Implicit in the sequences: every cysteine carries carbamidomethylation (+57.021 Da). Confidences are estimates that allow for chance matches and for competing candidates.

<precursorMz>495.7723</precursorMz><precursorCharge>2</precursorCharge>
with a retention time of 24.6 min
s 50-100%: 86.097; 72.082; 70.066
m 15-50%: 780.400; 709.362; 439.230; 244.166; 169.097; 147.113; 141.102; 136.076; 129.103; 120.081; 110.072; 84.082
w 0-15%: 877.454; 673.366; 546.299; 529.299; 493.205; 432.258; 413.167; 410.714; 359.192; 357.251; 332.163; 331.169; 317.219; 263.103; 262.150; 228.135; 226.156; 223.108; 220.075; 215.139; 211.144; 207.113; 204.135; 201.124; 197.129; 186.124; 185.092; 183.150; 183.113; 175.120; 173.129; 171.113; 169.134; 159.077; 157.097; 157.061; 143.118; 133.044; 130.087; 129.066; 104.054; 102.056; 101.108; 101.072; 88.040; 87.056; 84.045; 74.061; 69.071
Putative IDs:
1. IPAYNGISR (firm)
Modifications: none | Chemical formula: C44H71N13O13 | Calculated monoisotopic mass: 989.5294 Da | Intensity explained: 53% | Cleavages seen: 7 of 8 | Precursor neutral mass: 989.530 Da | Order taken from the database: G6-I7
Explained peaks: imm. P 70.066 | imm. L/I 86.097 | imm. N 87.056 | imm. Y 136.076 | internal PA-CO 141.102 | internal GI-CO 143.118 | internal PA 169.097 | internal GI 171.113 | internal IS-CO 173.129 | y1 175.120 | internal IS-H2O 183.113 | a2 183.150 | internal IS 201.124 | b2 211.144 | y2 262.150 | internal PAY 332.163 | y4 432.258 | y8²⁺ 439.230 | y5 546.299 | y6 709.362 | y7 780.400 | y8 877.454

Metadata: Peptides were produced with trypsin as the protease. Fragmentation: HCD.